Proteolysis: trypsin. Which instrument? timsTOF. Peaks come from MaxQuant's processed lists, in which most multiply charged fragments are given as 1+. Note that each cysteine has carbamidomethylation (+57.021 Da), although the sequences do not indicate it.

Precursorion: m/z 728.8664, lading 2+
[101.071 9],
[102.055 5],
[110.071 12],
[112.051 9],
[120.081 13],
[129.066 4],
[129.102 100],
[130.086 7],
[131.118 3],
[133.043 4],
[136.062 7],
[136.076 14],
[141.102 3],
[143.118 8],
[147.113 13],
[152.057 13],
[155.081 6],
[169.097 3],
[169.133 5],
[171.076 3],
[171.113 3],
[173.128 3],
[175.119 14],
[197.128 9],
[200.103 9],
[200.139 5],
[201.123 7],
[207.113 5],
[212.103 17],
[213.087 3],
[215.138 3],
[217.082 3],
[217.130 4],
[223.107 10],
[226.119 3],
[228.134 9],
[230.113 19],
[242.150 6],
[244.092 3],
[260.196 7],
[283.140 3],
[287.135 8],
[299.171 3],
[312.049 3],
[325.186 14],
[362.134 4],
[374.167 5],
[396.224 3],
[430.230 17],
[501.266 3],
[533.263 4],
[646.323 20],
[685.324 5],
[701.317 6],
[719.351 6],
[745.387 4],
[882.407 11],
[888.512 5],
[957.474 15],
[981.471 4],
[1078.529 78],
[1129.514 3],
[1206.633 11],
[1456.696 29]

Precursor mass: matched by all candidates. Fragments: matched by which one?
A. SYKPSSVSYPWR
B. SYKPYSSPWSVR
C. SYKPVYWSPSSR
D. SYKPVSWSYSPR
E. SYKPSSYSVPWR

C
b and y ions matched: 4 for A, 4 for B, 7 for C, 5 for D and 4 for E.

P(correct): 0.99
Peak identities: 136.076 -> immonium Y | 175.119 -> y1 | 223.107 -> a2 | 533.263 -> y5 | 719.351 -> y6 | 882.407 -> y7 | 981.471 -> y8 | 1078.529 -> y9 | 1206.633 -> y10